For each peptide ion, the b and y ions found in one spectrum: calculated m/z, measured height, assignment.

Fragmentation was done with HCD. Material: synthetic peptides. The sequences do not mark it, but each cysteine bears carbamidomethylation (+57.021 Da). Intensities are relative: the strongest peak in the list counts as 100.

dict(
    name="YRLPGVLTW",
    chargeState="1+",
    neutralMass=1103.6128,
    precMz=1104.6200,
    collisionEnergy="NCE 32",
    peakList=[(320.172, 84, "b(2)"), (433.256, 68, "b(3)"), (672.372, 100, "y(6)"), (686.398, 12, "b(6)"), (785.456, 37, "y(7)"), (799.482, 24, "b(7)"), (900.530, 39, "b(8)")]
)

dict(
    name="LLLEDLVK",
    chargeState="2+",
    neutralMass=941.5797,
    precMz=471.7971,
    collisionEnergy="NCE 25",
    peakList=[(147.113, 2, "y(1)"), (227.175, 30, "b(2)"), (246.181, 2, "y(2)"), (340.259, 1, "b(3)"), (358.713, 3, "y(6)++"), (359.265, 2, "y(3)"), (415.255, 2, "y(7)++"), (469.302, 1, "b(4)"), (474.292, 3, "y(4)"), (584.329, 1, "b(5)"), (603.335, 13, "y(5)"), (697.413, 1, "b(6)"), (716.419, 100, "y(6)"), (796.482, 1, "b(7)"), (829.503, 18, "y(7)")]
)

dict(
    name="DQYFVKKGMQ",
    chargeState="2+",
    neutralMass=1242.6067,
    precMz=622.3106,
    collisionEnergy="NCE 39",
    peakList=[(147.076, 41, "y(1)"), (244.093, 100, "b(2)"), (278.117, 6, "y(2)"), (335.138, 2, "y(3)"), (345.702, 2, "y(6)++"), (407.156, 21, "b(3)"), (419.236, 4, "y(7)++"), (463.233, 47, "y(4)"), (500.768, 4, "y(8)++"), (554.225, 3, "b(4)"), (591.328, 34, "y(5)"), (690.397, 19, "y(6)"), (837.465, 14, "y(7)"), (966.504, 2, "b(8)"), (1000.528, 5, "y(8)"), (1097.545, 1, "b(9)")]
)

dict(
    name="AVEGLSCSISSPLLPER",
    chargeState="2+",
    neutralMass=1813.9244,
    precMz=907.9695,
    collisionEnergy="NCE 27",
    peakList=[(171.113, 14, "b(2)"), (175.119, 7, "y(1)"), (300.155, 5, "b(3)"), (304.162, 1, "y(2)"), (357.177, 13, "b(4)"), (401.214, 100, "y(3)"), (470.261, 11, "b(5)"), (514.298, 12, "y(4)"), (557.293, 8, "b(6)"), (627.382, 1, "y(5)"), (717.324, 3, "b(7)"), (724.435, 41, "y(6)"), (758.395, 2, "y(14)++"), (804.356, 4, "b(8)"), (811.467, 23, "y(7)"), (822.917, 4, "y(15)++"), (898.499, 62, "y(8)"), (917.440, 4, "b(9)"), (1004.472, 3, "b(10)"), (1011.583, 19, "y(9)"), (1091.504, 1, "b(11)"), (1098.615, 28, "y(10)"), (1258.646, 31, "y(11)"), (1301.641, 1, "b(13)"), (1345.678, 62, "y(12)"), (1414.725, 5, "b(14)"), (1458.762, 5, "y(13)"), (1515.784, 9, "y(14)"), (1644.826, 4, "y(15)")]
)

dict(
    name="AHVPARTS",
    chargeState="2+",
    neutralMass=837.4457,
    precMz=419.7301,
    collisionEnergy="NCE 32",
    peakList=[(106.050, 5, "y(1)"), (209.103, 74, "b(2)"), (308.172, 20, "b(3)"), (363.199, 1, "y(3)"), (384.212, 3, "y(7)++"), (434.236, 2, "y(4)"), (531.289, 100, "y(5)"), (630.357, 42, "y(6)"), (767.416, 1, "y(7)")]
)

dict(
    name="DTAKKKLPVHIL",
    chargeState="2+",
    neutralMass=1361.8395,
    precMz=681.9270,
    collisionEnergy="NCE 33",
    peakList=[(132.102, 1, "y(1)"), (217.082, 8, "b(2)"), (245.186, 8, "y(2)"), (288.119, 1, "b(3)"), (346.229, 1, "y(6)++"), (382.245, 23, "y(3)"), (416.214, 2, "b(4)"), (481.313, 1, "y(4)"), (491.308, 2, "b(9)++"), (538.371, 5, "y(9)++"), (544.309, 8, "b(5)"), (559.838, 100, "b(10)++"), (573.890, 6, "y(10)++"), (578.366, 19, "y(5)"), (616.380, 66, "b(11)++"), (624.414, 9, "y(11)++"), (672.404, 4, "b(6)"), (691.450, 7, "y(6)"), (785.488, 12, "b(7)"), (819.545, 9, "y(7)"), (882.541, 1, "b(8)"), (947.640, 11, "y(8)"), (981.609, 7, "b(9)"), (1075.735, 2, "y(9)"), (1118.668, 3, "b(10)"), (1146.772, 1, "y(10)")]
)

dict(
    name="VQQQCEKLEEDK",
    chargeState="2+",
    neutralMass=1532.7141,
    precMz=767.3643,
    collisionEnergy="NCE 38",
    peakList=[(147.113, 47, "y(1)"), (228.134, 100, "b(2)"), (262.140, 82, "y(2)"), (356.193, 25, "b(3)"), (391.182, 30, "y(3)"), (484.251, 3, "b(4)"), (520.225, 42, "y(4)"), (525.742, 7, "y(8)++"), (589.772, 3, "y(9)++"), (633.309, 49, "y(5)"), (644.282, 2, "b(5)"), (653.801, 3, "y(10)++"), (717.830, 3, "y(11)++"), (761.404, 43, "y(6)"), (890.447, 21, "y(7)"), (901.420, 2, "b(7)"), (1014.504, 7, "b(8)"), (1050.477, 45, "y(8)"), (1178.536, 14, "y(9)"), (1306.594, 14, "y(10)")]
)

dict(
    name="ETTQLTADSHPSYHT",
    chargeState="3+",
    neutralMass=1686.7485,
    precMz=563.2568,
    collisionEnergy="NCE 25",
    peakList=[(120.066, 3, "y(1)"), (231.098, 7, "b(2)"), (257.124, 2, "y(2)"), (302.640, 1, "y(5)++"), (332.145, 1, "b(3)"), (371.169, 1, "y(6)++"), (414.685, 10, "y(7)++"), (420.188, 1, "y(3)"), (460.204, 2, "b(4)"), (472.199, 10, "y(8)++"), (507.220, 1, "y(4)"), (507.717, 28, "y(9)++"), (558.241, 100, "y(10)++"), (573.288, 1, "b(5)"), (604.273, 13, "y(5)"), (614.783, 71, "y(11)++"), (678.813, 13, "y(12)++"), (729.336, 24, "y(13)++"), (741.331, 1, "y(6)"), (779.860, 2, "y(14)++"), (784.852, 1, "b(14)++"), (828.363, 1, "y(7)"), (943.390, 2, "y(8)"), (1014.428, 2, "y(9)"), (1115.475, 2, "y(10)"), (1228.559, 1, "y(11)")]
)

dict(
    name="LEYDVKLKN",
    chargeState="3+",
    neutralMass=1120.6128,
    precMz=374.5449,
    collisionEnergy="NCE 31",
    peakList=[(133.061, 36, "y(1)"), (243.134, 45, "b(2)"), (251.671, 11, "y(4)++"), (261.156, 63, "y(2)"), (301.205, 48, "y(5)++"), (358.719, 15, "y(6)++"), (374.240, 69, "y(3)"), (406.197, 2, "b(3)"), (440.250, 31, "y(7)++"), (502.335, 100, "y(4)"), (504.772, 6, "y(8)++"), (521.224, 4, "b(4)"), (601.403, 37, "y(5)"), (716.430, 60, "y(6)"), (748.388, 5, "b(6)"), (879.493, 5, "y(7)")]
)

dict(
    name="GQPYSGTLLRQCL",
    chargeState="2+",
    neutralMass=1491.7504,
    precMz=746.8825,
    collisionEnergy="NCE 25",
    peakList=[(132.102, 1, "y(1)"), (186.087, 11, "b(2)"), (283.140, 1, "b(3)"), (292.133, 2, "y(2)"), (420.191, 1, "y(3)"), (446.203, 1, "b(4)"), (524.284, 1, "y(9)++"), (533.235, 2, "b(5)"), (576.292, 6, "y(4)"), (590.257, 1, "b(6)"), (605.816, 1, "y(10)++"), (654.342, 100, "y(11)++"), (681.335, 2, "b(12)++"), (689.376, 5, "y(5)"), (691.305, 1, "b(7)"), (718.372, 1, "y(12)++"), (802.460, 3, "y(6)"), (804.389, 1, "b(8)"), (903.508, 2, "y(7)"), (917.473, 1, "b(9)"), (960.530, 6, "y(8)"), (1047.562, 10, "y(9)"), (1073.574, 1, "b(10)"), (1201.632, 1, "b(11)"), (1210.625, 2, "y(10)"), (1307.678, 14, "y(11)")]
)

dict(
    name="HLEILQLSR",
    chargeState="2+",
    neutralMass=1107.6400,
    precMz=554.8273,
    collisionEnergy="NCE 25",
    peakList=[(175.119, 3, "y(1)"), (251.150, 64, "b(2)"), (252.150, 3, "y(4)++"), (262.151, 2, "y(2)"), (375.235, 2, "y(3)"), (380.193, 9, "b(3)"), (486.298, 1, "y(8)++"), (493.277, 9, "b(4)"), (503.294, 6, "y(4)"), (606.361, 4, "b(5)"), (616.378, 13, "y(5)"), (729.462, 18, "y(6)"), (734.420, 2, "b(6)"), (847.504, 2, "b(7)"), (858.504, 100, "y(7)"), (934.536, 2, "b(8)"), (971.588, 39, "y(8)")]
)